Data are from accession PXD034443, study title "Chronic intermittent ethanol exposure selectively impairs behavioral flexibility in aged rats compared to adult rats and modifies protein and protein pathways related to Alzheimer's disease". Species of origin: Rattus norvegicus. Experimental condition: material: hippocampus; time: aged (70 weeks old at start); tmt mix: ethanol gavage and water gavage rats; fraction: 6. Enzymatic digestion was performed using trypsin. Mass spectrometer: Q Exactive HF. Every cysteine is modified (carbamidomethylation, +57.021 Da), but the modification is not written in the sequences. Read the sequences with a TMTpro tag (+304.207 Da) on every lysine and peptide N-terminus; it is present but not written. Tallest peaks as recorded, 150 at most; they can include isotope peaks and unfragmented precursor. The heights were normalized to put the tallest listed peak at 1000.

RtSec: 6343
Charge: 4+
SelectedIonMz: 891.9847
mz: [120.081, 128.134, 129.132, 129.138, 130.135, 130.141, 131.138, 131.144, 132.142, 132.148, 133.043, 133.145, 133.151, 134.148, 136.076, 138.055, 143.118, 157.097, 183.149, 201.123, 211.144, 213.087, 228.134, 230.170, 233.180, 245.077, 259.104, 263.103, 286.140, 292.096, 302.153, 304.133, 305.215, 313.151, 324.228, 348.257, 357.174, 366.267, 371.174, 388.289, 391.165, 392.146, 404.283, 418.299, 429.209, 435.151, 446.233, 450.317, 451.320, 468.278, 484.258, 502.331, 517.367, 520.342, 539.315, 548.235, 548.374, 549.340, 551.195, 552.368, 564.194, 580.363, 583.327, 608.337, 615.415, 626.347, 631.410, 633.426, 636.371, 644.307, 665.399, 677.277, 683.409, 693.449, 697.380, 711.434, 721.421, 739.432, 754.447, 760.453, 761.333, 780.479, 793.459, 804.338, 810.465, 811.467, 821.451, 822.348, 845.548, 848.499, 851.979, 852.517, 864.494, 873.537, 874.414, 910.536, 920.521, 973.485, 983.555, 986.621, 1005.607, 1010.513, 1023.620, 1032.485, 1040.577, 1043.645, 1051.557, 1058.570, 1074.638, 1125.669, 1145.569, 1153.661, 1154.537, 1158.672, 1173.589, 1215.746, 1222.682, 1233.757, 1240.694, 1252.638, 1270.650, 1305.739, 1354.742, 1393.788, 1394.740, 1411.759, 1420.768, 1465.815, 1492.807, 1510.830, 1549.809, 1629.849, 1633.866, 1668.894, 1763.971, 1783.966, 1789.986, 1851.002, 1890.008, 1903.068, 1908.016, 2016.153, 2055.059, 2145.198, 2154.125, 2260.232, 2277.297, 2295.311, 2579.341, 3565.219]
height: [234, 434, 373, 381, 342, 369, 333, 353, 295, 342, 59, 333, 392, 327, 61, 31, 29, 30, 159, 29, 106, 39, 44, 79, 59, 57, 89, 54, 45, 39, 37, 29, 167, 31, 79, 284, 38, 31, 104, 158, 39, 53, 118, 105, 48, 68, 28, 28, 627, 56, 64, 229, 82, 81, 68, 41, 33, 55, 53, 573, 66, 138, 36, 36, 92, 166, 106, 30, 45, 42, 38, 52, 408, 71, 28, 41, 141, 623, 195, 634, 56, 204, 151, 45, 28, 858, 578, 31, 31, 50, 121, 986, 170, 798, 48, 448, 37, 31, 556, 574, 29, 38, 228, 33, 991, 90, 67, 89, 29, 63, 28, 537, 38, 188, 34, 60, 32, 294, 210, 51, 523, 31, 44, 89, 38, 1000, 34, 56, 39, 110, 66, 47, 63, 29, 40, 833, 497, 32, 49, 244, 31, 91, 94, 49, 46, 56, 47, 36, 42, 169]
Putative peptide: YASILMGISNGVGTLSGM[+15.9949]VCPIIVGAMTK [0.65]; or YASILMGISNGVGTLSGM[+15.9949]VCPLIVGAMTK [0.35]
These differ only by I and L, which have the same mass.
Peaks accounted for for the leading candidate: 128.134 is reporter; 129.132 is reporter; 129.138 is reporter; 130.135 is reporter; 130.141 is reporter; 131.138 is reporter; 131.144 is reporter; 132.142 is reporter; 132.148 is reporter; 133.043 is immonium C(cam); 133.145 is reporter; 133.151 is reporter; 134.148 is reporter; 136.076 is immonium Y; 157.097 is int GV; 183.149 is int PI-CO; 201.123 is int SI; 211.144 is int PI; 228.134 is int VGA; 259.104 is int SNG; 292.096 is int SGM[+15.9949]; 302.153 is int LMG; 304.133 is int GM[+15.9949]V; 305.215 is cleaved tag; 324.228 is int PII; 371.174 is int CPI; 391.165 is int SGM[+15.9949]V; 451.320 is y1; 468.278 is b1; 484.258 is int CPII; 539.315 is b2; 552.368 is y2; 608.337 is b3-H2O; 626.347 is b3; 665.399 is y3-H2O; 683.409 is y3; 711.434 is a4; 721.421 is b4-H2O; 739.432 is b4; 754.447 is y4; 793.459 is y5-H2O; 811.467 is y5; 852.517 is b5; 910.536 is y6; 983.555 is b6; 1005.607 is y7-H2O; 1023.620 is y7; 1040.577 is b7; 1125.669 is a8; 1153.661 is b8; 1215.746 is y9-H2O; 1222.682 is b9-H2O; 1233.757 is y9; 1240.694 is b9; 1354.742 is b10; 1393.788 is y10; 1394.740 is b11-NH3; 1411.759 is b11; 1492.807 is b12-H2O; 1510.830 is b12; 1668.894 is b14; 1763.971 is b15-H2O; 1851.002 is b16-H2O; 1908.016 is b17-H2O